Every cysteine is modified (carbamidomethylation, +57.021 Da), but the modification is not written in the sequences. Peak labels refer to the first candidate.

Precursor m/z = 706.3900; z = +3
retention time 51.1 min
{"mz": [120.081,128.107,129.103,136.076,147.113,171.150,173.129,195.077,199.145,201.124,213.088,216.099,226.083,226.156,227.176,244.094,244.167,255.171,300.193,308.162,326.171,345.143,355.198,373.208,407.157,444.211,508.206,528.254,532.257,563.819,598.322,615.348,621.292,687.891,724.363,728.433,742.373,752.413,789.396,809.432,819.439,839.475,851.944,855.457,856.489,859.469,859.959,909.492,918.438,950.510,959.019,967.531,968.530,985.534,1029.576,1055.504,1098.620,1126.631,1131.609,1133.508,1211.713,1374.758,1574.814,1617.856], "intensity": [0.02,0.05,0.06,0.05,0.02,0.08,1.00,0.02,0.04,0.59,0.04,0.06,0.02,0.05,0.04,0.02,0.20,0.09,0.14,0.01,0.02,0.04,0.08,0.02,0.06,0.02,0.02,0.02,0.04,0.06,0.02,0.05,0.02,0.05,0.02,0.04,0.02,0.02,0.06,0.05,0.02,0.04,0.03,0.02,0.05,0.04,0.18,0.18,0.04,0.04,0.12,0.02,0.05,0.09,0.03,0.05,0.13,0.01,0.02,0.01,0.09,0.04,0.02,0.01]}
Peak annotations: 147.113 = y(1) +K | 244.167 = y(2) +P | 373.208 = y(3) +E | 615.348 = y(5) +NK | 728.433 = y(6) +L | 856.489 = y(7) +Q | 985.534 = y(8) +Q(deam) | 1098.620 = y(9) +L | 1211.713 = y(10) +L | 1374.758 = y(11) +Y | 687.891 = y(11)^2 | 752.413 = y(12)^2 +E | 1617.856 = y(13) +N | 809.432 = y(13)^2 | 859.959 = y(14)^2 +T | 909.492 = y(15)^2 +V | 959.019 = y(16)^2 +V | 201.124 = b(2) +SL | 300.193 = b(3) +V | 129.103 = y(1)-H2O | 226.156 = y(2)-H2O | 355.198 = y(3)-H2O | 598.322 = y(5)-NH3 | 839.475 = y(7)-NH3 | 967.531 = y(8)-H2O | 950.510 = y(16)-NH3^2 | 173.129 = a(2) | 171.150 = int(VV-CO) | 199.145 = int(VV) | 216.099 = int(TN) | 226.083 = int(NE-H2O) | 227.176 = int(LL) | 244.094 = int(NE) | 345.143 = int(TNE) | 407.157 = int(NEY) | 444.211 = int(VTNE) | 508.206 = int(TNEY) | 136.076 = Y immonium
Best hit: SLVVTNEYLLQ(deam)QLNKEPK [98%]
PTMs: deamidation on Q11 | Matched intensity: 82% | Bonds covered: 15 of 17 | From protein: Leucine-rich repeat-containing protein 36 (LRRC36, Q1X8D7) | Organism: Homo sapiens

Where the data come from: The sample was sourced from Homo sapiens. The enzyme used for digestion was trypsin. Ion dissociation was performed by HCD.